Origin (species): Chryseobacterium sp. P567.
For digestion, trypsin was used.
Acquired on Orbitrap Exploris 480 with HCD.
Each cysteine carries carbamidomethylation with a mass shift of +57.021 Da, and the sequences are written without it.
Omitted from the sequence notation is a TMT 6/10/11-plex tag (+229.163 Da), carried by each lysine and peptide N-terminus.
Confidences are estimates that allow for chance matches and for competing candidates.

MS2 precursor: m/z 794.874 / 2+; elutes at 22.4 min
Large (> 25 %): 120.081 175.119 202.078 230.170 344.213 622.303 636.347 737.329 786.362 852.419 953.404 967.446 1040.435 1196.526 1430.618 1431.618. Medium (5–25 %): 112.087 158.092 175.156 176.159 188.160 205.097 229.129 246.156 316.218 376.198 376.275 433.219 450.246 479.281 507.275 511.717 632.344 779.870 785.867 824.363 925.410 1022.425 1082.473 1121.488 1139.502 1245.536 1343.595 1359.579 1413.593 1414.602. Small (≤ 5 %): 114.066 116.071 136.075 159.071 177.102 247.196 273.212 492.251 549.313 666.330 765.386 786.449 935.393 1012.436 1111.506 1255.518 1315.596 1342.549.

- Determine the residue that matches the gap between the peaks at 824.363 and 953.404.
  It works out to 129.041, which fits glutamate (E) (residue mass 129.043).

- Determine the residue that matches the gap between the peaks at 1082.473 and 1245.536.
  Spacing 163.063 -> tyrosine (Y), residue mass 163.063.

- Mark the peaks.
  [(175.12, "y1+ +R"), (246.16, "y2+ +A"), (450.25, "y4+ +GF"), (549.31, "y5+ +V"), (636.35, "y6+ +S"), (765.39, "y7+ +E"), (852.42, "y8+ +S"), (967.45, "y9+ +N[+0.9840]"), (1082.47, "y10+ +D"), (1245.54, "y11+ +Y"), (344.21, "b1+ +N"), (507.28, "b2+ +Y"), (622.30, "b3+ +D"), (737.33, "b4+ +N[+0.9840]"), (824.36, "b5+ +S"), (953.40, "b6+ +E"), (1040.44, "b7+ +S"), (1139.50, "b8+ +V"), (1196.53, "b9+ +G"), (1343.60, "b10+ +F"), (158.09, "y1-NH3+"), (229.13, "y2-NH3+"), (376.20, "y3-NH3+"), (433.22, "y4-NH3+"), (935.39, "b6-H2O+"), (1022.43, "b7-H2O+"), (1121.49, "b8-H2O+"), (316.22, "a1+"), (479.28, "a2+"), (925.41, "a6+"), (1012.44, "a7+"), (1111.51, "a8+"), (1315.60, "a10+"), (785.87, "p-H2O++"), (786.36, "p-NH3++"), (177.10, "int(GF-CO)"), (205.10, "int(GF)"), (112.09, "immonium R-NH3"), (120.08, "immonium F"), (136.08, "immonium Y"), (230.17, "tag ion")]

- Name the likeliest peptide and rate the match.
  NYDN[+0.9840]SESVGFAR
ID confidence: almost certain, 99%

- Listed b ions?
  b1, b2, b3, b4, b5, b6, b7, b8, b9 and b10.

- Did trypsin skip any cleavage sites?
  None present.

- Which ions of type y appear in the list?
  y1, y2, y4, y5, y6, y7, y8, y9, y10 and y11.